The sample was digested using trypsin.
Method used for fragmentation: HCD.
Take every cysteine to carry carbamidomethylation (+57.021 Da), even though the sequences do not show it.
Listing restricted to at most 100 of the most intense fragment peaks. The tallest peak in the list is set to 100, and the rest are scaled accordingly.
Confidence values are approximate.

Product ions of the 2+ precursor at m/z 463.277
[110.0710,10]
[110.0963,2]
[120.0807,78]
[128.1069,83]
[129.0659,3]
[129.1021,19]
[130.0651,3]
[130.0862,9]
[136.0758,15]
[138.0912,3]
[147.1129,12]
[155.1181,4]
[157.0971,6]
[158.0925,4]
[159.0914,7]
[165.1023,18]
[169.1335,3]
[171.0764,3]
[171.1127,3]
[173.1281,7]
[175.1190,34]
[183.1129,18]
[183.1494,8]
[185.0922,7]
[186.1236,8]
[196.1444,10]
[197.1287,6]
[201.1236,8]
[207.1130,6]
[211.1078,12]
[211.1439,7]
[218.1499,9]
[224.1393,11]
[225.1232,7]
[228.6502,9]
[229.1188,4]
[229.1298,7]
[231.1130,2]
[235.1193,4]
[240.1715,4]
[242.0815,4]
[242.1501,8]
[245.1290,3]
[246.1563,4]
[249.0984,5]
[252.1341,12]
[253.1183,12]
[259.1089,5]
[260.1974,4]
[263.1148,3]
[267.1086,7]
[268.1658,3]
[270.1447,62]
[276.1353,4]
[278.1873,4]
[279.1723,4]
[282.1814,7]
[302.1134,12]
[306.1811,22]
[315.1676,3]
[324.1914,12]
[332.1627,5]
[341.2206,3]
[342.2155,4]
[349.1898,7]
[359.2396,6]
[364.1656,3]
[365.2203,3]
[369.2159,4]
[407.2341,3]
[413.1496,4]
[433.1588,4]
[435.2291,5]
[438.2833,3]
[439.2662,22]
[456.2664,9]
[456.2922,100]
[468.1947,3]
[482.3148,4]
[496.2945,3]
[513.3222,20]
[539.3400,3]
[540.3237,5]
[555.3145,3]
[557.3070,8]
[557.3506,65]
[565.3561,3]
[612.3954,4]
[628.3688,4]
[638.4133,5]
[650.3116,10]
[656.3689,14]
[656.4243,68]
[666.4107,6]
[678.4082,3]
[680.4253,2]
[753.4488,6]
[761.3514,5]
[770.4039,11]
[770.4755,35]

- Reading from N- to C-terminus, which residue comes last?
  Arginine (R).

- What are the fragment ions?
  y(1) +R = 175.1190 | y(2) +A = 246.1563 | y(3) +L = 359.2396 | y(4) +P = 456.2922 | y(4)^2 = 228.6502 | y(5)^2 +T = 279.1723 | b(2) +(+42.01)-LN = 270.1447 | b(3) +V = 369.2159 | y(1)-NH3 = 158.0925 | y(2)-NH3 = 229.1298 | y(3)-NH3 = 342.2155 | y(4)-H2O = 438.2833 | y(4)-NH3 = 439.2662 | b(2)-H2O = 252.1341 | b(2)-NH3 = 253.1183 | a(1) = 128.1069 | a(2) = 242.1501 | a(3) = 341.2206 | int. PLA = 282.1814 | int. NVT = 315.1676

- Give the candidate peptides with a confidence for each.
  1. (+42.01)-LNVTPLAR | very high

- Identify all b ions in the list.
  b2 and b3.

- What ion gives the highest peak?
  m/z 456.2922 corresponds to y(4), i.e. the last 4 residues (PLAR), charge 1+.

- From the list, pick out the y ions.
  y1, y2, y3, y4 and y5.